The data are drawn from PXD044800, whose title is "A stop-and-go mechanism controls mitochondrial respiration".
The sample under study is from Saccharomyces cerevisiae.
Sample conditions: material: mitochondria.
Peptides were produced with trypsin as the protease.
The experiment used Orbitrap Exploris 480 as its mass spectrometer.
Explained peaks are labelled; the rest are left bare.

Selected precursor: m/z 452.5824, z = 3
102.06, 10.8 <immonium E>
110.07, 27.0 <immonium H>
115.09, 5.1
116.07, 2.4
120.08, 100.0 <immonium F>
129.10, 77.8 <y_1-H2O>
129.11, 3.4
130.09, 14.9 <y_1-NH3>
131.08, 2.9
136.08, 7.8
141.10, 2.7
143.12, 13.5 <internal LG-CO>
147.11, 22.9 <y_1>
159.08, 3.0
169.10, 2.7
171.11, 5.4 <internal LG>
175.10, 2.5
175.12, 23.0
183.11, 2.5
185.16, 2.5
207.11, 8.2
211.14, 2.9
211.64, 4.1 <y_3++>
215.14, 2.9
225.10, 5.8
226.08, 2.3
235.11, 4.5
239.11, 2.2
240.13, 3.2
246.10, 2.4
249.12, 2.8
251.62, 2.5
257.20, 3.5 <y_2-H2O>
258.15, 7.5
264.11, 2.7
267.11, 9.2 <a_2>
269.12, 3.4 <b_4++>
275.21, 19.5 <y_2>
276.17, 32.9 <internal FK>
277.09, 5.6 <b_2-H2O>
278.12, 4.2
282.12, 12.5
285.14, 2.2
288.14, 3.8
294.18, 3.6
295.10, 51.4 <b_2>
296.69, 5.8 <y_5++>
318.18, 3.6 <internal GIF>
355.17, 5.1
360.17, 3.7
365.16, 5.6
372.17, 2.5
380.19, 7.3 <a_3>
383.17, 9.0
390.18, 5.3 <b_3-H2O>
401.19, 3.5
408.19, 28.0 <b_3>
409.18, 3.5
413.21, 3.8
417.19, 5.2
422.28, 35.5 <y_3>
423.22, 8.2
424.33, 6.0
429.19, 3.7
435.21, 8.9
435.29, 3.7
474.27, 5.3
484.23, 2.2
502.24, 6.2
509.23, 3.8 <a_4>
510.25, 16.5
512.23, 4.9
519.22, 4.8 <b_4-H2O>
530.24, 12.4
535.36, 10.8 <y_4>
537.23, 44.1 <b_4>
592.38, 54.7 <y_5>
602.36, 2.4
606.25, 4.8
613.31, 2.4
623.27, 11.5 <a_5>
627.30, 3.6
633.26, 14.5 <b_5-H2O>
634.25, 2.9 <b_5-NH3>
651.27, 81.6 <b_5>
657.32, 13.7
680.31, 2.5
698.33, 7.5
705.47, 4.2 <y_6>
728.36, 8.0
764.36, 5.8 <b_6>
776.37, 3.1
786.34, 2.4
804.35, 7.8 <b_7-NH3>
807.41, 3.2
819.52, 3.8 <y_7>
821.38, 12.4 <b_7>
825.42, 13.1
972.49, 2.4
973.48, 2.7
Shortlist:
- [Formyl]-EHLENLGIFKK (prob. 90%)
Mods: formylation on the N-terminus
Precursor error: +0.6 ppm
Explained intensity: 70%
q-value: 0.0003
Protein: Succinate/fumarate mitochondrial transporter (SFC1, P33303)
Residues: 302-312
Protein's organism: Saccharomyces cerevisiae